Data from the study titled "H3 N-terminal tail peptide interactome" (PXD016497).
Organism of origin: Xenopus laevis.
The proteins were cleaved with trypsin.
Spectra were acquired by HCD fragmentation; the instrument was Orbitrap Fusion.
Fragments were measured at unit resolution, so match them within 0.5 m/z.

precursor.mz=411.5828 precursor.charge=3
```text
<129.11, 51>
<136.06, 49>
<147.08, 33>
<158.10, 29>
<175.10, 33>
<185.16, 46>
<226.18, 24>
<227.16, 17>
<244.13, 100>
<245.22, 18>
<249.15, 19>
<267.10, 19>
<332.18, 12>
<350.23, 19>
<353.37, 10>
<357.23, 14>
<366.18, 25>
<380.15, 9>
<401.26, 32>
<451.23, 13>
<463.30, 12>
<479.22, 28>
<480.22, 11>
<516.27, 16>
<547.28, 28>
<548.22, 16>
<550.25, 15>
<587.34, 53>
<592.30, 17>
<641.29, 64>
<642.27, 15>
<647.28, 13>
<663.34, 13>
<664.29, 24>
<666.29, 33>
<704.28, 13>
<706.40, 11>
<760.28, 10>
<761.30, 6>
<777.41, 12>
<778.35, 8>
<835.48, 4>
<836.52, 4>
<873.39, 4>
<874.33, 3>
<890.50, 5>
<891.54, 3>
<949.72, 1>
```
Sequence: VNAIEHVIIPK (prob. 98%)
Mods: none; Precursor error: -1.9 ppm; Matched intensity: 28%; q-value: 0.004; Observed mass: 1231.727 Da; Residues the ladder does not order: V1-I4, V7-I8
Interpreted peaks: 129.11: y1-H2O, 147.08: y1, 226.18: y2-H2O, 244.13: y2, 267.10: b3-H2O, 357.23: y3, 380.15: b4-H2O, 664.29: b6, 706.40: y6, 835.48: y7